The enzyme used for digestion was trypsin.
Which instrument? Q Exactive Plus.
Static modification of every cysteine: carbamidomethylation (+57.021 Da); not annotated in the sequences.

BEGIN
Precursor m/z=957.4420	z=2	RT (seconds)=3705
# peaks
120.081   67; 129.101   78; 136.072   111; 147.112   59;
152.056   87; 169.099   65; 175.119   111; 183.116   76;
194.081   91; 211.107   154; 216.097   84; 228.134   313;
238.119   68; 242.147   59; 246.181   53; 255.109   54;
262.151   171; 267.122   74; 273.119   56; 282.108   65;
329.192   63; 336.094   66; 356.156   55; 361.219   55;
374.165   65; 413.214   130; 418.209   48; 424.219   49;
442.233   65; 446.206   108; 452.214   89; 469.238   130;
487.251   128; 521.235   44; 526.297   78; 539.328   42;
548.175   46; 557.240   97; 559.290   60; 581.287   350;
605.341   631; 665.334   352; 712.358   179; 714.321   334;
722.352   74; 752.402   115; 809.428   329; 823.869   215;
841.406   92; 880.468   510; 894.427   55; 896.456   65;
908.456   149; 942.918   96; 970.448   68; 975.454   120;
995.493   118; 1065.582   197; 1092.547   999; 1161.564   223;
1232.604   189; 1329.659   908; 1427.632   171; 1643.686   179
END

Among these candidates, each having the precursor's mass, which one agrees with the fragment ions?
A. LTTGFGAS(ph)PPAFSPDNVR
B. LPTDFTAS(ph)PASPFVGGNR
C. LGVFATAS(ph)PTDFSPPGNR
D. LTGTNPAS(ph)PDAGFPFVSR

D; LTGTNPAS(ph)PDAGFPFVSR. Matched b and y ions stand at 1 for A, 1 for B, 1 for C and 12 for D.

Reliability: near certain
Interpreted peaks: 1092.547 y10; 1329.659 y13-H3PO4; 605.341 y5; 880.468 y8; 665.334 y13-H3PO4²⁺; 581.287 y11-H3PO4²⁺; 714.321 y13²⁺; 809.428 y7; 1161.564 y11-H3PO4; 1232.604 y12-H3PO4; 262.151 y2; 1427.632 y13; 908.456 precursor-H3PO4²⁺; 469.238 b5-H2O; 487.251 b5; 995.493 y9; 752.402 y6; 175.119 y1; 216.097 int TN; 722.352 y14-H3PO4²⁺; 120.081 imm. F; 336.094 int PAS(ph); 374.165 int TGTN; 169.099 int PA; 273.119 int GTN; 361.219 y3; 255.109 int GTN-H2O; 548.175 int PAS(ph)PD